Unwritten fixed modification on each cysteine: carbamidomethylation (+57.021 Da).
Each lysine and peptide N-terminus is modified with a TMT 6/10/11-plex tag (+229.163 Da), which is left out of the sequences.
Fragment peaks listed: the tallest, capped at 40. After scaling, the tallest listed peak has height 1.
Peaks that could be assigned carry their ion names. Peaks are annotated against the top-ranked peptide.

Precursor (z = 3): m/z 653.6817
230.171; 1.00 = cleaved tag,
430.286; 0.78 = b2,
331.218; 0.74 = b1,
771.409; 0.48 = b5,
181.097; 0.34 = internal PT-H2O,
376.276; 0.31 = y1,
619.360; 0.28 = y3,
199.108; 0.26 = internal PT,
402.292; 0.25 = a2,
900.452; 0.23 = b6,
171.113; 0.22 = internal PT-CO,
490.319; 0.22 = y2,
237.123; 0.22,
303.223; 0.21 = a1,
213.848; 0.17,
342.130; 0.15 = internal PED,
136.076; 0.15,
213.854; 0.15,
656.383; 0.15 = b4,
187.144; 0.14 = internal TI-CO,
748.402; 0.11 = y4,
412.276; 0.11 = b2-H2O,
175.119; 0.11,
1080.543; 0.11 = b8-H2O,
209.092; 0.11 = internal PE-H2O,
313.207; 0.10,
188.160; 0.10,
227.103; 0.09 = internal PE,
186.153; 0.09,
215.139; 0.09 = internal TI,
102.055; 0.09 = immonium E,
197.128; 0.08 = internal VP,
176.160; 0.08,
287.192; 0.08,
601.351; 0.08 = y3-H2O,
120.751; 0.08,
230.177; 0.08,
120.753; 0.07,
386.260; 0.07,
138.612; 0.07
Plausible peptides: {"TVPEDEPTIEENK": 0.99}
Modifications: only the fixed ones
Formula: C79[13C]8H141N17[15N]2O31
Monoisotopic mass: 1958.0250 Da
Error: -0.9 ppm
Observed mass: 1958.023 Da

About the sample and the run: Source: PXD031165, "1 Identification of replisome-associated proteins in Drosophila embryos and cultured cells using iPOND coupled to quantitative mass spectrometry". Organism(s): Drosophila melanogaster. Conditions of this sample: material: whole embryos; time: 3-5 h after egg laying (post-MZT); extract: iPOND streptavidin pull-down of EdU-labelled nascent chromatin; multiplexed conditions: EdU pulse and thymidine chase replicates. Digestion of the proteins employed trypsin. The fragments were produced by HCD.